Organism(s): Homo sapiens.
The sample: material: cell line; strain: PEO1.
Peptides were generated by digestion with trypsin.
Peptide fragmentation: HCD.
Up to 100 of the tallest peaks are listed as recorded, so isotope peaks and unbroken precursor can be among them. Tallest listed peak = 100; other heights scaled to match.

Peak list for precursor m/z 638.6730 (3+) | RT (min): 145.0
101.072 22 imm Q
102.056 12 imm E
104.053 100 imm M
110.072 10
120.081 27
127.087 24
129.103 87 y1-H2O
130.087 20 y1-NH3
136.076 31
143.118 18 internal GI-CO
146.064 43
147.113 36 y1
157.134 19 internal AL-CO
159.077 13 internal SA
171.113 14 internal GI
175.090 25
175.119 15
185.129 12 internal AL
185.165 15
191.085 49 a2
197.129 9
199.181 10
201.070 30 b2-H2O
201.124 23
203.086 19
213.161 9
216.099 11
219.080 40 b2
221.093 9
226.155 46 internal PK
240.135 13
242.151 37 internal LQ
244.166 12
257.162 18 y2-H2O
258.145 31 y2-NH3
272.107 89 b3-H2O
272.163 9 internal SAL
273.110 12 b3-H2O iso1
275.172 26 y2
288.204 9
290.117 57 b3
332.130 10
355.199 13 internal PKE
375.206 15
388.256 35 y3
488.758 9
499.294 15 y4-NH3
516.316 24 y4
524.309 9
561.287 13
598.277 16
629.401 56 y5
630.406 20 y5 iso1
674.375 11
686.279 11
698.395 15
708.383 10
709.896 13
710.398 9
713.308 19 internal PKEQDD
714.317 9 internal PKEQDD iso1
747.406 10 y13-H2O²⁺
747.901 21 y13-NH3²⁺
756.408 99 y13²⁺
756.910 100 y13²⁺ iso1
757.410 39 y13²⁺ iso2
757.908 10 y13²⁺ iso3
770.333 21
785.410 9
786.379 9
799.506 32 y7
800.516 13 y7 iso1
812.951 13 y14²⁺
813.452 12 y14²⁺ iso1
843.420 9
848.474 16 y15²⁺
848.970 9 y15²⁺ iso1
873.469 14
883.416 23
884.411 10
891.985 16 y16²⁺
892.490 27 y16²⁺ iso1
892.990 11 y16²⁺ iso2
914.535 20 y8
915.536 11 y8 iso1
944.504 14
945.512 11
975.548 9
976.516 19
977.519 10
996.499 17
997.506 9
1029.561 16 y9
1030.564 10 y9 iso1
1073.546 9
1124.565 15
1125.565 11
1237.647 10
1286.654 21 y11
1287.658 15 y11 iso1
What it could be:
1) MSALPKEQDDGILQIQK, confident
Theoretical neutral mass: 1912.9928 Da
Precursor error: +2.3 ppm
Cleavages seen: 13 of 16
Measured neutral mass: 1912.997 Da